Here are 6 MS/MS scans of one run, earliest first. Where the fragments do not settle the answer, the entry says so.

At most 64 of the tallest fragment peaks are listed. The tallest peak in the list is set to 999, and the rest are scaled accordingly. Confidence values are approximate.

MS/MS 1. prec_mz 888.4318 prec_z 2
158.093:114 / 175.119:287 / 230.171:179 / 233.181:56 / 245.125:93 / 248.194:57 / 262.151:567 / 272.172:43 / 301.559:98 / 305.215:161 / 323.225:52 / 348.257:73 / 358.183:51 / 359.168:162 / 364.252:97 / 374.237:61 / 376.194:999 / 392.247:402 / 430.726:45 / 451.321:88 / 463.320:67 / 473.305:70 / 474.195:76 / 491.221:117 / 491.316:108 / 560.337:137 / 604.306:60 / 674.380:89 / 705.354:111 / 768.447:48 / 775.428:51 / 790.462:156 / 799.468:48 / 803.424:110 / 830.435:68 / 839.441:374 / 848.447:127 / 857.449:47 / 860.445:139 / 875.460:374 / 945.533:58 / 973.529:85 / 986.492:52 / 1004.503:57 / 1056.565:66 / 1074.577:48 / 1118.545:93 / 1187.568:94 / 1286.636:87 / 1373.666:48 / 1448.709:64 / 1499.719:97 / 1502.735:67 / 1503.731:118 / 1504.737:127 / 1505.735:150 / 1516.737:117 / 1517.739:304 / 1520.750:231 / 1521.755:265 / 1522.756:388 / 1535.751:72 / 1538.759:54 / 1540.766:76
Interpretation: [TMTpro]-SVSNEGLT[Phospho]LN[Deamidated]NSR [70%] or something unlisted [30%]
Annotation:
  376.19 y3
  262.15 y2
  392.25 b1
  839.44 precursor-98^2
  175.12 y1
  359.17 y3-17
  305.22 tag ion
  860.45 b6-18
  560.34 b3-18
  491.22 y4
  158.09 y1-17
  803.42 b5-18
  491.32 b2
  364.25 a1
  1187.57 y11-98
  245.13 y2-17
  674.38 b4-18
  1286.64 y12-98
  973.53 b7-18
  474.20 y4-17
  473.31 b2-18
  463.32 a2
  604.31 y5
  986.49 y9-98
  358.18 y3-18
  1074.58 b8-98
  857.45 y8-98

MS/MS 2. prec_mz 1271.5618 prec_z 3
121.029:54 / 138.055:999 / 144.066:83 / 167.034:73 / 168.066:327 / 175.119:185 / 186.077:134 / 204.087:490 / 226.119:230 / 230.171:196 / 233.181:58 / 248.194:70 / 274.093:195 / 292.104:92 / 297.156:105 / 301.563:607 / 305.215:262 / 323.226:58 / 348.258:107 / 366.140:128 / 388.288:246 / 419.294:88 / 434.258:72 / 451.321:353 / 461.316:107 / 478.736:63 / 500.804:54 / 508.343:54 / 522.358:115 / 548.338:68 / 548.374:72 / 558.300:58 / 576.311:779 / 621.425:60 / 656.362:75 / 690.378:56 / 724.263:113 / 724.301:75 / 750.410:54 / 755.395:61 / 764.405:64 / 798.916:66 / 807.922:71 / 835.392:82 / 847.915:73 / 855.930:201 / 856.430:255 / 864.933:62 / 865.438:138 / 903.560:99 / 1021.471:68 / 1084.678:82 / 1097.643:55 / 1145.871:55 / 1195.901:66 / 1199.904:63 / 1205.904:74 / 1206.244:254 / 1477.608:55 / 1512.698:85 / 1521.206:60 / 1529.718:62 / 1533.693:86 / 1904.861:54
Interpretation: [TMTpro]-RGS[Phospho]RDVAGPQSES[Phospho]DLEESGPAAEWSGDGSGSLR selected as M+2 [45%] or [TMTpro]-RGS[Phospho]RDVAGPQS[Phospho]ESDLEESGPAAEWSGDGSGSLR selected as M+2 [20%] or [TMTpro]-RGS[Phospho]RDVAGPQSESDLEES[Phospho]GPAAEWSGDGSGSLR selected as M+2 [10%] or [TMTpro]-RGS[Phospho]RDVAGPQ[Deamidated]SES[Phospho]DLEESGPAAEWSGDGSGSLR selected as M+1 [5%] or something unlisted [20%]
Annotation under the best match:
  576.31 y6
  305.22 tag ion
  175.12 y1
  461.32 b1
  1533.69 y16
  835.39 y9
  1021.47 y10
  478.74 b5^2
  558.30 y6-18
  1904.86 y19

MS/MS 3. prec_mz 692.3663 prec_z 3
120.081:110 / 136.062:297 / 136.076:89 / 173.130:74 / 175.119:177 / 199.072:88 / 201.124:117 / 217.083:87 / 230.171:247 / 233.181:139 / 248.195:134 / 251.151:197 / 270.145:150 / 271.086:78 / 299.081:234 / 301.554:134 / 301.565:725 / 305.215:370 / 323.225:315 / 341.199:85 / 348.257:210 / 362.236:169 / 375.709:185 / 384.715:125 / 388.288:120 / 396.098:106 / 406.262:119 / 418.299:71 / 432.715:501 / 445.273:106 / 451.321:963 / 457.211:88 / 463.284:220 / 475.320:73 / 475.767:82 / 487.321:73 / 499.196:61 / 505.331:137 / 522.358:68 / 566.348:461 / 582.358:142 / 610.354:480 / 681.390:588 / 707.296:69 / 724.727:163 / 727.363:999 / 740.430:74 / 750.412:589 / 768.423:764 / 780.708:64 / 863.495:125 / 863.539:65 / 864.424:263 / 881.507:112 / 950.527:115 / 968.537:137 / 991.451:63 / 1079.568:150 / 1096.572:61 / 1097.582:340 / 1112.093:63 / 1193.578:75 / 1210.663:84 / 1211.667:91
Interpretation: [+304.2071]-GTFASLSELHC[+58.0055]DK[+304.2071] selected as M+1 [90%]
Annotation:
  727.36 y3
  451.32 y1
  768.42 b5
  750.41 b5-18
  681.39 b4
  432.72 y4^2
  610.35 b3
  566.35 y2
  305.22 tag ion
  1097.58 b8
  864.42 y4
  299.08 HC[+58.0055] internal
  463.28 b2
  251.15 LH internal
  362.24 b1
  1079.57 b8-18
  582.36 a3
  968.54 b7
  863.50 b6-18
  201.12 SL internal
  950.53 b7-18
  881.51 b6
  120.08 immonium F
  445.27 b2-18
  1211.67 b9 13C
  199.07 SE-18 internal
  217.08 SE internal
  1210.66 b9
  271.09 HC[+58.0055]-28 internal
  1193.58 y7
  740.43 a5
  173.13 SL-28 internal

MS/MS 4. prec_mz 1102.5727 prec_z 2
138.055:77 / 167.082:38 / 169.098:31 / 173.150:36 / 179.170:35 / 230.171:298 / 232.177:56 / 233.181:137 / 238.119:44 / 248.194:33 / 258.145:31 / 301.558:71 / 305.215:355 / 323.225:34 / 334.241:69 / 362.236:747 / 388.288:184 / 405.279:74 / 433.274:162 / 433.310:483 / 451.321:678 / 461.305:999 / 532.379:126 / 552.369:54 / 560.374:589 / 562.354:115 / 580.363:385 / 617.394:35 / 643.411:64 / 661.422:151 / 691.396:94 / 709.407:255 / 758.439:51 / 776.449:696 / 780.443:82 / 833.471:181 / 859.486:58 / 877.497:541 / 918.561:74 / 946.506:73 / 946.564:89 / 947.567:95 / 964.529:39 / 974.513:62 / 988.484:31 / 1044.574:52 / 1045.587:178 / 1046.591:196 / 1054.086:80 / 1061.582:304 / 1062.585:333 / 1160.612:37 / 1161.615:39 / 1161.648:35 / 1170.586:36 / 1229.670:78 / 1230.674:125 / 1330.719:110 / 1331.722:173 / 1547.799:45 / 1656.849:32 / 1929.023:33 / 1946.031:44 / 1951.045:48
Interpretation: [TMTpro]-GVVTNGLDVS[Phospho]PAEEK[TMTpro] selected as M+1 [80%] or [TMTpro]-GVVT[Phospho]N[Deamidated]GLDVSPAEEK[TMTpro] [10%]
Annotation under the best match:
  461.31 b2
  362.24 b1
  451.32 y1
  560.37 b3
  877.50 y5
  433.31 a2
  580.36 y2
  305.22 tag ion
  709.41 y3
  1046.59 y7-98 13C
  1045.59 y7-98
  1331.72 y10-98 13C
  661.42 b4
  532.38 a3
  562.35 y2-18
  1330.72 y10-98
  691.40 y3-18
  780.44 y4
  334.24 a1
  643.41 b4-18
  859.49 y5-18
  758.44 b5-17
  1161.62 y8-98 13C
  1160.61 y8-98
  169.10 PA internal

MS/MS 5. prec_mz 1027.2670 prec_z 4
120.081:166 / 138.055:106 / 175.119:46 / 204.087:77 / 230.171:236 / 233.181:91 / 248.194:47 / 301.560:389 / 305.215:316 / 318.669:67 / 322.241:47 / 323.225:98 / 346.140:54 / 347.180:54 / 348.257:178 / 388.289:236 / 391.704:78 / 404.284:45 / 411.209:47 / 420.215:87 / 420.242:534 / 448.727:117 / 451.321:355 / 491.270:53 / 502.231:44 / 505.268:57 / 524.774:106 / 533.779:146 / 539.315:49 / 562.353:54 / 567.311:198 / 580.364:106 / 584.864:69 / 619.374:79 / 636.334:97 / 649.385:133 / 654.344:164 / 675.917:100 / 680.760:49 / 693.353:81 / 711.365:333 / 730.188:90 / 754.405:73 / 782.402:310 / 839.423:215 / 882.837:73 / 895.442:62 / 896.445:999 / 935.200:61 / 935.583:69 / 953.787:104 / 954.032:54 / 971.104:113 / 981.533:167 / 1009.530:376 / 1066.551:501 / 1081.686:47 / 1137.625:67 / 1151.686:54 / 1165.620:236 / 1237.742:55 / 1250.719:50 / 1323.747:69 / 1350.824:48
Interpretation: no confident match

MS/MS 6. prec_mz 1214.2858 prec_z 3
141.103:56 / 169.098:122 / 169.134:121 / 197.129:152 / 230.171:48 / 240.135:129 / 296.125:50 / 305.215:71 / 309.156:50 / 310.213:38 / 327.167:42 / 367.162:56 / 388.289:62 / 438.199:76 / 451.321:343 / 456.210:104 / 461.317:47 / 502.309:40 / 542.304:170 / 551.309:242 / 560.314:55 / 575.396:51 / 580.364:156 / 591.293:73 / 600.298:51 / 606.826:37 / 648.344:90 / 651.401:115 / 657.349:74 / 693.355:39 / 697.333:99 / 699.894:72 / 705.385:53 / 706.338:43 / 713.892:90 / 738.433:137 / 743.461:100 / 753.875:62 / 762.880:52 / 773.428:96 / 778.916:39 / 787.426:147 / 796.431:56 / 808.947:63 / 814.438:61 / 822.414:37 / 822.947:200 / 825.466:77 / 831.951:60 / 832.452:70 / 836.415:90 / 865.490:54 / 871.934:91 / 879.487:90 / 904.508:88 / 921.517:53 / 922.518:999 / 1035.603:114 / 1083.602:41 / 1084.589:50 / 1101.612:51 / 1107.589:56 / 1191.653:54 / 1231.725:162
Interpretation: [TMTpro]-RRGS[Phospho]GSVDET[Phospho]LFALPAASEPVIPSSAEK[TMTpro] selected as M+1 [60%] or [TMTpro]-RRGSGS[Phospho]VDET[Phospho]LFALPAASEPVIPSSAEK[TMTpro] selected as M+1 [35%]
Annotation under the best match:
  922.52 y6
  451.32 y1
  551.31 b8-98^2
  1231.73 y9
  580.36 y2
  197.13 PV internal
  738.43 y4
  240.14 PAA internal
  169.10 PA internal
  169.13 PV-28 internal
  651.40 y3
  1035.60 y7
  456.21 PAASE internal
  743.46 b4-98
  871.93 b13-98^2
  836.42 b12-98^2
  904.51 y6-18
  825.47 y5
  591.29 b8-18^2
  305.22 tag ion
  141.10 PA-28 internal
  762.88 b11-98^2
  600.30 b8^2
  1101.61 b8-98
  461.32 b1
  706.34 b10-98^2
  327.17 PAAS internal
  310.21 PVI internal

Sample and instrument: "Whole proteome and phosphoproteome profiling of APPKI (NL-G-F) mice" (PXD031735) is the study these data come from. The origin of the sample is Mus musculus. Sample conditions: material: brain. enzyme=trypsin. MS/MS on Q Exactive HF, fragmentation by HCD.